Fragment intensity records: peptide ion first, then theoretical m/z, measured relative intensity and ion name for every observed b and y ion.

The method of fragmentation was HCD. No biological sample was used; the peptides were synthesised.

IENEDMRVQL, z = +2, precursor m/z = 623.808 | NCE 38
132.102/34 y1
243.134/62 b2
515.330/14 y4
646.370/100 y5
761.397/39 y6
890.440/16 y7
987.456/19 b8
1004.483/88 y8
1115.515/14 b9
1133.526/29 y9

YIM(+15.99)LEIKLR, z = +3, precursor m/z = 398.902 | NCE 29
175.119/43 y1
265.195/16 y4(2+)
277.155/9 b2
288.203/29 y2
329.716/5 y5(2+)
386.258/32 y6(2+)
416.298/35 y3
424.190/13 b3
459.776/100 y7(2+)
516.318/53 y8(2+)
529.382/47 y4
658.425/65 y5
771.509/82 y6
918.544/5 y7

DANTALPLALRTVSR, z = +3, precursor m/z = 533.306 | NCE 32
175.119/4 y1
187.071/17 b2
301.114/6 b3
401.748/2 y7(2+)
402.162/6 b4
458.290/3 y8(2+)
462.267/1 y4
473.199/2 b5
506.817/100 y9(2+)
563.359/74 y10(2+)
598.877/96 y11(2+)
649.401/63 y12(2+)
706.423/46 y13(2+)
1012.626/2 y9

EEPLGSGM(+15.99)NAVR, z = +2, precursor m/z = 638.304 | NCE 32
175.119/8 y1
259.092/17 b2
274.187/3 y2
345.224/3 y3
356.145/4 b3
375.682/2 y7(2+)
404.193/1 y8(2+)
459.267/4 y4
460.735/7 y9(2+)
509.261/100 y10(2+)
606.303/3 y5
663.324/16 y6
750.356/16 y7
807.378/94 y8
920.462/24 y9
1017.515/23 y10

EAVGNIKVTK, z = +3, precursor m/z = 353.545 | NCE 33
147.113/47 y1
201.087/6 b2
248.160/56 y2
294.708/8 y5(2+)
347.229/49 y3
351.729/19 y6(2+)
380.240/100 y7(2+)
429.774/17 y8(2+)
475.324/68 y4
588.408/51 y5
702.451/12 y6
759.472/47 y7

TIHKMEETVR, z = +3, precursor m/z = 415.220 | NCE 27
175.119/5 y1
215.139/5 b2
274.187/2 y2
352.198/2 b3
375.235/8 y3
446.731/11 y7(2+)
504.278/8 y4
515.261/100 y8(2+)
571.803/3 y9(2+)
633.320/6 y5
764.361/20 y6
892.456/7 y7

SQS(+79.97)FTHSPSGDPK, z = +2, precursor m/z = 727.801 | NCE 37
147.113/14 y1
216.098/1 b2
244.166/100 y2
383.096/1 b3
416.214/1 y4
600.299/11 y6
687.331/8 y7
824.390/5 y8
855.303/1 b7
925.437/4 y9
1072.506/2 y10
1211.437/3 b11

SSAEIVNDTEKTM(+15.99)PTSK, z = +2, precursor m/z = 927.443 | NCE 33
147.113/8 y1
175.071/7 b2
234.145/16 y2
246.108/19 b3
335.193/5 y3
375.151/100 b4
432.245/42 y4
488.235/27 b5
579.281/9 y5
587.304/5 b6
634.295/9 y11(2+)
680.328/13 y6
683.830/13 y12(2+)
740.372/10 y13(2+)
804.893/3 y14(2+)
808.423/11 y7
816.373/3 b8
840.411/8 y15(2+)
937.466/7 y8
1038.514/15 y9
1153.541/11 y10
1267.583/35 y11
1275.606/5 b12
1366.652/27 y12
1422.642/5 b13
1479.736/7 y13

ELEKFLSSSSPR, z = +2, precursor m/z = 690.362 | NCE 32
175.119/9 y1
243.134/16 b2
272.172/4 y2
359.204/3 y3
372.177/3 b3
446.236/4 y4
500.271/4 b4
504.777/20 y9(2+)
533.268/17 y5
569.299/12 y10(2+)
620.300/58 y6
625.841/3 y11(2+)
647.340/12 b5
733.384/66 y7
760.424/2 b6
880.452/100 y8
1008.547/27 y9
1137.590/17 y10

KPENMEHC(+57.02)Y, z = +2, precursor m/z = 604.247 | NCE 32
182.081/35 y1
226.155/29 b2
342.112/100 y2
355.198/7 b3
433.695/46 b7(2+)
479.171/51 y3
513.710/58 b8(2+)
540.200/45 y8(2+)
600.281/8 b5
608.213/12 y4
729.324/39 b6
853.297/15 y6
866.383/73 b7
982.339/24 y7
1079.392/73 y8

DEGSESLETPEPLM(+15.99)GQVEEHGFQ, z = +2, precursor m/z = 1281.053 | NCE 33
147.076/20 y1
245.077/66 b2
302.098/49 b3
389.130/36 b4
488.225/85 y4
518.173/35 b5
605.205/53 b6
617.268/36 y5
694.319/52 y12(2+)
718.289/32 b7
746.310/68 y6
807.367/20 y14(2+)
845.379/53 y7
847.332/35 b8
857.891/19 y15(2+)
948.379/26 b9
973.437/23 y8
1030.459/100 y9
1177.494/41 y10
1387.631/81 y12
1613.726/22 y14

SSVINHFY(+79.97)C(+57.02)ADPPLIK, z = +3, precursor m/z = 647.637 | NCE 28
147.113/5 y1
175.071/13 b2
260.197/3 y2
274.140/7 b3
284.197/5 y5(2+)
457.244/1 y8(2+)
470.334/5 y4
567.386/100 y5
594.731/1 b9(2+)
638.326/2 b6
682.413/5 y6
720.823/4 y11(2+)
753.451/3 y7
777.844/8 y12(2+)
785.394/3 b7
834.386/13 y13(2+)
883.920/10 y14(2+)
913.481/4 y8
927.436/2 y15(2+)
1028.424/5 b8
1156.511/3 y9
1303.579/2 y10
1374.518/1 b11

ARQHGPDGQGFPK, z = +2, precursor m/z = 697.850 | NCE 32
147.113/9 y1
228.146/3 b2
244.166/100 y2
356.204/3 b3
391.234/8 y3
448.255/12 y4
474.226/3 b9(2+)
493.263/13 b4
502.736/42 b10(2+)
550.284/4 b5
576.271/34 b11(2+)
624.797/6 b12(2+)
633.336/24 y6
762.364/40 b7
819.386/3 b8
902.437/11 y9
947.444/12 b9
1004.466/16 b10
1151.534/66 b11